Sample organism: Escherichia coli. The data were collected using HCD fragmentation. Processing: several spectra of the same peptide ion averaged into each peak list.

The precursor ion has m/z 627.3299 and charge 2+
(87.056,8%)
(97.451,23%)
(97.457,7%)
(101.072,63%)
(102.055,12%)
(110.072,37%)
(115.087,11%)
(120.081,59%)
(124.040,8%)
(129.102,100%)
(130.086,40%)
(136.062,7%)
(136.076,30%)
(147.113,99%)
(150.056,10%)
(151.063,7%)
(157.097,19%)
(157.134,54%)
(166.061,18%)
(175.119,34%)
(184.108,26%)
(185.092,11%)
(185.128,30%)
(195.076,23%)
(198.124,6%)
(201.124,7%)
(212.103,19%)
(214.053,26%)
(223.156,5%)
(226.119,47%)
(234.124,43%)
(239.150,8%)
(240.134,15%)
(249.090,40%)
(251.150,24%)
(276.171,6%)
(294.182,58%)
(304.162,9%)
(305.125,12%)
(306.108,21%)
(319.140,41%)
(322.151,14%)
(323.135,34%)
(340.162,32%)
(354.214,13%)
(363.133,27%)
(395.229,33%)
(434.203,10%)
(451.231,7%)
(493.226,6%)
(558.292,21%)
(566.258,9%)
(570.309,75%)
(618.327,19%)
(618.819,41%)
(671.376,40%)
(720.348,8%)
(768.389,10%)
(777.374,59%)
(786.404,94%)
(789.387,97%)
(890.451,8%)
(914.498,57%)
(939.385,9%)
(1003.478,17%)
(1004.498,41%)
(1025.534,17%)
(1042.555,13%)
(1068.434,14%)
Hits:
1) NPQKN(deam)LYTFK (99%)
PTMs: deamidation on N5
Protein: Acid stress chaperone HdeB (hdeB, P0AET2)
Residues: 90-99
Organism: Escherichia coli
Residues the ladder does not order: none
Ion assignments: {"87.056": "a1", "101.072": "Imm-Q", "120.081": "Imm-F", "129.102": "y1-H2O", "130.086": "y1-NH3", "136.076": "Imm-Y", "147.113": "y1", "184.108": "a2", "195.076": "b2-NH3", "198.124": "int PQ-CO", "212.103": "b2", "226.119": "int PQ", "276.171": "y2-H2O", "294.182": "y2", "322.151": "b3-H2O", "323.135": "b3-NH3", "340.162": "b3", "354.214": "int PQK", "395.229": "y3", "451.231": "b4-NH3", "493.226": "int N(deam)LYT", "558.292": "y4", "566.258": "b5-NH3", "570.309": "y9(2+)", "618.327": "precursor-H2O(2+)", "618.819": "precursor-NH3(2+)", "671.376": "y5", "768.389": "y6-H2O", "786.404": "y6", "914.498": "y7", "1025.534": "y8-NH3", "1042.555": "y8"}